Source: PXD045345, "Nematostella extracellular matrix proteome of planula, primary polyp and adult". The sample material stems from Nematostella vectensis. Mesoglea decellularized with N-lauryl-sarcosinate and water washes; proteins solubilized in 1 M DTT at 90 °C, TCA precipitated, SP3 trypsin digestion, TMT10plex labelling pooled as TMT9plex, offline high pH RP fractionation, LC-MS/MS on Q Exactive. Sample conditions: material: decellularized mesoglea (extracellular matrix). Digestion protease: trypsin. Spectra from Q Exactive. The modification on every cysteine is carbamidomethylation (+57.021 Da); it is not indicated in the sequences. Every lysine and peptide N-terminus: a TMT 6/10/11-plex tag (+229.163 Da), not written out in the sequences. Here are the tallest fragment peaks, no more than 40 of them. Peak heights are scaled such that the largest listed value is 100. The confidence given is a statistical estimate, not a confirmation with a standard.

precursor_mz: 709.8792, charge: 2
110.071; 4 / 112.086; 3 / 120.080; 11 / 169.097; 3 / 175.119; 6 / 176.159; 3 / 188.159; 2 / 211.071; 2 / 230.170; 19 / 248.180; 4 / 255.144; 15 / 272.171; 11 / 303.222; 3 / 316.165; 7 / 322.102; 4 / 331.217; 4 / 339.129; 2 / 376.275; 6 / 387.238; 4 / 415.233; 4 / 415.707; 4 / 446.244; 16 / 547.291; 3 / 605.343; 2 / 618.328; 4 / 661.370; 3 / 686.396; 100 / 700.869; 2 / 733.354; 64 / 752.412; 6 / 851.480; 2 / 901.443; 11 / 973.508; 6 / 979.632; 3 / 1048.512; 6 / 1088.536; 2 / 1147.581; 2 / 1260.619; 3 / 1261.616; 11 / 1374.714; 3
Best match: TDTADPAFVPR (99%)
Calculated monoisotopic mass: 1417.7404 Da; Bond coverage: 9 of 10; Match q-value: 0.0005; Source protein: Protein CASC3 (NEMVEDRAFT_v1g205670, A7S2A3); Species: Nematostella vectensis; Neutral mass: 1417.744 Da
Peak labels: 112.09 (R-NH3 immonium), 120.08 (F immonium), 169.10 (internal-PA), 175.12 (y1+), 230.17 (whole tag), 255.14 (y2-NH3+), 272.17 (y2+), 303.22 (a1+), 316.17 (internal-PAF), 331.22 (b1+), 415.23 (internal-PAFV), 446.24 (b2+), 547.29 (b3+), 618.33 (b4+), 686.40 (y6+), 700.87 (parent-H2O++), 733.35 (b5+), 901.44 (b7+), 973.51 (y9+), 1048.51 (b8+), 1088.54 (y10+), 1147.58 (b9+)